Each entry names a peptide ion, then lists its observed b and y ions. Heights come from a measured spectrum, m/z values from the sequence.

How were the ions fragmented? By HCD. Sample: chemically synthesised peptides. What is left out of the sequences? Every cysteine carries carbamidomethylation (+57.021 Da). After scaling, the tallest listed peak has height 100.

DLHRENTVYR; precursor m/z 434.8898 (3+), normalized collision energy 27
175.119 [3%](y1) 229.118 [3%](b2) 261.643 [2%](b4++) 326.164 [3%](b5++) 338.182 [10%](y2) 366.177 [3%](b3) 383.186 [5%](b6++) 433.709 [5%](b7++) 437.251 [8%](y3) 469.246 [25%](y7++)
537.776 [100%](y8++) 594.318 [2%](y9++) 652.341 [2%](y5) 765.364 [1%](b6) 781.384 [2%](y6)

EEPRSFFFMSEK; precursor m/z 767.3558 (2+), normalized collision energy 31
147.113 [39%](y1) 259.092 [5%](b2) 276.155 [15%](y2) 363.187 [41%](y3) 447.211 [4%](b7++) 494.228 [17%](y4) 512.246 [3%](b4) 520.745 [5%](b8++) 599.278 [3%](b5) 638.313 [100%](y10++)
641.296 [11%](y5) 702.834 [11%](y11++) 746.347 [7%](b6) 788.365 [3%](y6) 893.415 [25%](b7) 935.433 [2%](y7) 1022.465 [8%](y8) 1040.484 [36%](b8) 1171.524 [25%](b9) 1258.556 [19%](b10)
1275.619 [5%](y10) 1387.599 [20%](b11) 1404.662 [2%](y11)

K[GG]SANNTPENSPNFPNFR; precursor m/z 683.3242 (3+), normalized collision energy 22
175.119 [2%](y1) 267.145 [5%](y4++) 322.187 [2%](y2) 330.177 [3%](b2) 340.679 [2%](y5++) 365.678 [8%](b6++) 401.214 [3%](b3) 436.230 [3%](y3) 446.227 [76%](y7++) 478.725 [4%](b8++)
489.743 [17%](y8++) 515.257 [4%](b4) 533.283 [52%](y4) 535.747 [8%](b9++) 546.765 [5%](y9++) 579.263 [60%](b10++) 611.286 [2%](y10++) 629.300 [13%](b5) 659.812 [68%](y11++) 680.352 [15%](y5)
684.811 [4%](b12++) 710.336 [6%](y12++) 730.348 [64%](b6) 758.345 [14%](b13++) 794.394 [12%](y6) 891.447 [100%](y7) 956.443 [14%](b8) 978.479 [16%](y8) 1070.486 [9%](b9) 1092.522 [19%](y9)
1157.518 [22%](b10) 1221.565 [6%](y10) 1318.617 [13%](y11)

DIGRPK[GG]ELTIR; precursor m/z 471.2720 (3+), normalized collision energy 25
229.118 [4%](b2) 389.251 [2%](y3) 442.241 [2%](b4) 485.788 [4%](y7++) 502.335 [2%](y4) 563.838 [3%](y8++) 592.349 [100%](y9++) 631.377 [1%](y5)